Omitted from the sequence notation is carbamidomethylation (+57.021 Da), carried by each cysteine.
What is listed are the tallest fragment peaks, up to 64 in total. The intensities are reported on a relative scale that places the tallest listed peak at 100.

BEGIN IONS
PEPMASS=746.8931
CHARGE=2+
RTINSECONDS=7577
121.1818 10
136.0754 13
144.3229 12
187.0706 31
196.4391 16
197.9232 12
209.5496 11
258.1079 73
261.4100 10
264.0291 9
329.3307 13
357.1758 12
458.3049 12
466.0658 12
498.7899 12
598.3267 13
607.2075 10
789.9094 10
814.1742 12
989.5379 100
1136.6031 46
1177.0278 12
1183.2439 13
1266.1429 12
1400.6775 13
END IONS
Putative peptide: DAAVFPIQVEFTR (90%)
Molecular formula: C69H105N17O20 | Calculated mass: 1491.7722 Da | Cleavages seen: 4 of 12 | Measured neutral mass: 1491.772 Da | Stretches of unproven order: D1-A2, P6-R13
Matched peaks: 187.0706 is b2; 258.1079 is b3; 357.1758 is b4; 989.5379 is y8; 1136.6031 is y9

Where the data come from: The material is from Sparus aurata. Experimental condition: material: skin mucus; treatment: hypoxia. The proteins had been digested by trypsin. The instrument used was Q Exactive.